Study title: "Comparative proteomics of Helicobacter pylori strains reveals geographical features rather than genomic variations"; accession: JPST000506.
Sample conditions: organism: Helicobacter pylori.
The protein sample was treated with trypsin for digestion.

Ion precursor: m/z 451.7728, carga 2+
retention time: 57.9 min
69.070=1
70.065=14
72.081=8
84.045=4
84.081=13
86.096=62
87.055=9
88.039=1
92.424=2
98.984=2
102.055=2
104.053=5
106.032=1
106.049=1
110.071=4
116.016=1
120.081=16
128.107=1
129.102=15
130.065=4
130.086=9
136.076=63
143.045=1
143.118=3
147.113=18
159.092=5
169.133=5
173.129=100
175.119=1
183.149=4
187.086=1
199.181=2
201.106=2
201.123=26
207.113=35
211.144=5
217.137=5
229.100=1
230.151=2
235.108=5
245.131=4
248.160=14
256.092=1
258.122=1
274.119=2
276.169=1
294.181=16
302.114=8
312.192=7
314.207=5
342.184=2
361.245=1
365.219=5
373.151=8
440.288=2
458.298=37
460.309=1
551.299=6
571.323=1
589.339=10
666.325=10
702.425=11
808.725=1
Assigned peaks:
  173.129 a2
  86.096 imm(L/I)
  458.298 y4
  201.123 b2
  147.113 y1
  294.181 int. PLT-H2O
  129.102 y1-H2O
  248.160 y2
  70.065 imm(P)
  84.081 imm(K-NH3)
  702.425 y6
  589.339 y5
  130.086 y1-NH3
  312.192 int. PLT
  217.137 int. LM-CO
  104.053 imm(M)
  314.207 b3
  211.144 int. PL
  245.131 int. LM
  183.149 int. PL-CO
  230.151 y2-H2O
  342.184 int. LMP
  440.288 y4-H2O
  201.106 int. MP-CO
  571.323 y5-H2O
  361.245 y3
  229.100 int. MP
Putative IDs:
- SLLMPLTK (0.99)
Modifications: none
Theoretical neutral mass: 901.5307 Da
Precursor error: +0.4 ppm
Backbone bonds with an ion: 6 of 7
Stretches of unproven order: S1-L2